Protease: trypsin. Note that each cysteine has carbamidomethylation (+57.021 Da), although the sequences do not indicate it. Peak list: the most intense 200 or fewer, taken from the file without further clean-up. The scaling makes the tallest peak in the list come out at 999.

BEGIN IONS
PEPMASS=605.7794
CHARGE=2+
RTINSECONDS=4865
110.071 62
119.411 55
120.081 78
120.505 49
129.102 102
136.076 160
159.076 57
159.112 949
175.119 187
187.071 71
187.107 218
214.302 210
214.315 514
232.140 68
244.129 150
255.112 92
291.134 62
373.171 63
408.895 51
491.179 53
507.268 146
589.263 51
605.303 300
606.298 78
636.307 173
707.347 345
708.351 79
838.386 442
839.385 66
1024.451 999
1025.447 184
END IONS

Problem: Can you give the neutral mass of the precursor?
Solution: Mass (neutral) 1209.544 Da, computed as (m/z − 1.00728) × 2.

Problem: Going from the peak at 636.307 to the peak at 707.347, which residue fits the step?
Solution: Gap: 71.040 | Match: alanine (A) | Residue mass: 71.037

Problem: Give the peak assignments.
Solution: 1024.451 is y9; 159.112 is a2; 838.386 is y7; 707.347 is y6; 187.107 is b2; 175.119 is y1; 1025.447 is y9+i; 636.307 is y5; 244.129 is b3; 507.268 is y4; 708.351 is y6+i; 120.081 is immonium F; 187.071 is internal-GE; 839.385 is y7+i; 373.171 is b4; 159.076 is internal-GE-CO

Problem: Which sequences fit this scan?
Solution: SVGEMAENAFR (very high)

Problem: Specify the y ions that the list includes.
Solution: y1, y4, y5, y6, y7 and y9.

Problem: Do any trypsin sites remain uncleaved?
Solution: None.

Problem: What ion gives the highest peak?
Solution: m/z: 1024.451 | Ion: y9 | Description: the last 9 residues (GEMAENAFR), charge 1+

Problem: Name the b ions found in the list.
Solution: b2, b3 and b4.